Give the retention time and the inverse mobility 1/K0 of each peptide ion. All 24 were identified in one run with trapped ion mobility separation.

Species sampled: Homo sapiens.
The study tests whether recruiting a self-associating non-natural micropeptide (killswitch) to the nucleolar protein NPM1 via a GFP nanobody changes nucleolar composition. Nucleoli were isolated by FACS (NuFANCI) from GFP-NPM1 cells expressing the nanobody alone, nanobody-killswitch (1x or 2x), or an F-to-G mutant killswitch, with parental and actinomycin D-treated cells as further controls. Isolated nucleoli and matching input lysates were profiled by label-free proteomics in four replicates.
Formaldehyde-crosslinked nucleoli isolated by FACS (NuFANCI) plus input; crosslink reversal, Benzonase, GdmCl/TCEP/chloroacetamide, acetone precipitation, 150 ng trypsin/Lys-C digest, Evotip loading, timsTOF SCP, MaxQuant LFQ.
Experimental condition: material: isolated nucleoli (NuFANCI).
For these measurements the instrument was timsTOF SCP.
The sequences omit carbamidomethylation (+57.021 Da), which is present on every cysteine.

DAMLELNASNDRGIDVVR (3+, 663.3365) RT 38.1 min; 1/K0 = 0.896
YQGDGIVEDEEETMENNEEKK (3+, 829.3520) RT 29.0 min; 1/K0 = 0.994
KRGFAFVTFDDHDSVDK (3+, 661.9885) RT 31.6 min; 1/K0 = 0.845
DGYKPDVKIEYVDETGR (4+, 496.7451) RT 29.2 min; 1/K0 = 0.831
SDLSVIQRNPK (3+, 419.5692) RT 18.9 min; 1/K0 = 0.737
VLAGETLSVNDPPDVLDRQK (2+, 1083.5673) RT 37.1 min; 1/K0 = 1.279
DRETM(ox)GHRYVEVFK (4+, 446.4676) RT 18.9 min; 1/K0 = 0.750
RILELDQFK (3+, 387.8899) RT 33.2 min; 1/K0 = 0.703
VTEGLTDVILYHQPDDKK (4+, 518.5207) RT 35.8 min; 1/K0 = 0.790
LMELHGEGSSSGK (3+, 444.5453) RT 15.9 min; 1/K0 = 0.763
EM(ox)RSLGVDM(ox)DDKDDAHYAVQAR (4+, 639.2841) RT 18.9 min; 1/K0 = 0.878
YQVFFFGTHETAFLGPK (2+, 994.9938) RT 49.5 min; 1/K0 = 1.230
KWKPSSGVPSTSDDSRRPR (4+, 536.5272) RT 13.2 min; 1/K0 = 0.858
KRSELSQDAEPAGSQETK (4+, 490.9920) RT 11.6 min; 1/K0 = 0.803
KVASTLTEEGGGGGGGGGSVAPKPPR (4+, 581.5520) RT 18.3 min; 1/K0 = 0.894
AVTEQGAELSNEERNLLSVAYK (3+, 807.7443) RT 42.5 min; 1/K0 = 1.034
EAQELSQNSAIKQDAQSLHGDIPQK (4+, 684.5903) RT 28.1 min; 1/K0 = 0.924
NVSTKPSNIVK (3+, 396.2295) RT 14.3 min; 1/K0 = 0.742
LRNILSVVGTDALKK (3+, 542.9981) RT 38.0 min; 1/K0 = 0.840
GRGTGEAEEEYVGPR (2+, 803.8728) RT 16.0 min; 1/K0 = 1.025
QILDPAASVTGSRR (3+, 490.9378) RT 26.3 min; 1/K0 = 0.847
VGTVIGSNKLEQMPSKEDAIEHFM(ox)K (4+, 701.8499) RT 32.5 min; 1/K0 = 0.951
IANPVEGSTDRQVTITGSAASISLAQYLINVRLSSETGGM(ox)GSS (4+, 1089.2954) RT 57.3 min; 1/K0 = 1.098
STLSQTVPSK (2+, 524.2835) RT 16.1 min; 1/K0 = 0.836